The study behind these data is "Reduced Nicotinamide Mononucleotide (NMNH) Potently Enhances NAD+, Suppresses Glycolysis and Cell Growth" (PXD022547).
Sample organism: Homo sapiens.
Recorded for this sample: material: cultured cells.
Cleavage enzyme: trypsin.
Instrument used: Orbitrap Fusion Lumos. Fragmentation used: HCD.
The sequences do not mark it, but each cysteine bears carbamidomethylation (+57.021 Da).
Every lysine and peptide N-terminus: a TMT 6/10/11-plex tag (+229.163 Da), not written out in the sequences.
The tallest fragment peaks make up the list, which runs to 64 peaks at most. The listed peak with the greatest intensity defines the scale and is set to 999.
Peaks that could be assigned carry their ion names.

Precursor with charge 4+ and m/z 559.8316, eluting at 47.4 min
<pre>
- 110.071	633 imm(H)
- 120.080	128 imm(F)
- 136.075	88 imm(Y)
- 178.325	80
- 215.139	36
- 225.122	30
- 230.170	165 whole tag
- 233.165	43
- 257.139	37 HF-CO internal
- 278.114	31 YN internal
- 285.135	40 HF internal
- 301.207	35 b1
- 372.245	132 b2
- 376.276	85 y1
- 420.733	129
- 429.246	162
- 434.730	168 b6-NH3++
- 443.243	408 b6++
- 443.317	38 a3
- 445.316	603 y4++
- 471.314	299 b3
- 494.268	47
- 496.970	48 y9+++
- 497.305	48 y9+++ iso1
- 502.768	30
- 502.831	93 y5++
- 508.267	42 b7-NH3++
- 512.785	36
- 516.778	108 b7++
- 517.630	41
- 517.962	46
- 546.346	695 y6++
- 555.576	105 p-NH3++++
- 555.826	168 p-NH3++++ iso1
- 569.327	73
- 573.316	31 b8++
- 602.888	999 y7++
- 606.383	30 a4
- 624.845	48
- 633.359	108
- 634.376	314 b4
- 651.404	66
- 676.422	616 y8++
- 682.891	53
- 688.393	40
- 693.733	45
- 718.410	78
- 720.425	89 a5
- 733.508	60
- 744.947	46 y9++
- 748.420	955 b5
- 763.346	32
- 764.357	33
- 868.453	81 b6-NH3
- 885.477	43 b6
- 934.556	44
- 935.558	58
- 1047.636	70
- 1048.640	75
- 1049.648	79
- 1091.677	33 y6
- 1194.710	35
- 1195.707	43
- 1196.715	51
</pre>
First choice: AAVYNHFISDGVKK
Match probability: 99%
Runners-up: n/a
Modifications: only the fixed ones | Elemental formula: C95[13C]12H169N22[15N]3O26 | Calculated mass: 2235.2984 Da | Mass error: -0.5 ppm | Share of listed intensity explained: 81% | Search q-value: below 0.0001 | Protein match: Complement C3 (C3, Q2UVX4) | Location: 913-926 | Organism: Bos taurus